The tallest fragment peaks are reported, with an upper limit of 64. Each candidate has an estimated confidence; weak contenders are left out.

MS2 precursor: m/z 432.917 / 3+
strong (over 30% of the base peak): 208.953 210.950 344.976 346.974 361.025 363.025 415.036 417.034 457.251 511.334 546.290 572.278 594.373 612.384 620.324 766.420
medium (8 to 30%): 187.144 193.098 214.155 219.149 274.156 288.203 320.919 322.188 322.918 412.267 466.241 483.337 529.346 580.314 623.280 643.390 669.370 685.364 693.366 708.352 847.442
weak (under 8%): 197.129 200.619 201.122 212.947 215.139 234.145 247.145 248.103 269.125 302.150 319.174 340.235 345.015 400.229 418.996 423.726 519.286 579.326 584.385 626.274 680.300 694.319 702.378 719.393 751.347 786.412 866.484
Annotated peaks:
200.619 → y3++
400.229 → y3+
412.267 → b4+
457.251 → y4+
483.337 → a5+
511.334 → b5+
572.278 → y5+
584.385 → a6+
594.373 → b6-H2O+
612.384 → b6+
685.364 → y6+
786.412 → y7+
Peptide matches:
1. RAALVTIDGPQR, 99%
Modified residues: none
Elemental formula: C55H97N19O17
Calculated monoisotopic mass: 1295.7310 Da
Explained intensity: 24%
Cleavages seen: 6 of 11
Taxon: Pseudomonas aeruginosa
Measured neutral mass: 1295.729 Da
Residues whose order the peaks leave open: R1-L4, P10-R12

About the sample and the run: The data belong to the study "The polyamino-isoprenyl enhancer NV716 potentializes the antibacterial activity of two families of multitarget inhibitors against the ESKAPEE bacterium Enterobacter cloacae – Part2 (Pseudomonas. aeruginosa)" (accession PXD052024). The sample originates from Pseudomonas aeruginosa BWHPSA046. Conditions of this sample: strain: PAO1; material: total cell lysate; extract: streptavidin enrichment of desthiobiotin-clicked proteins. The proteins underwent trypsin digestion. The instrument in this experiment was Q Exactive Plus. Processing: isotope clusters collapsed and converted to charge 1; other peaks left as measured.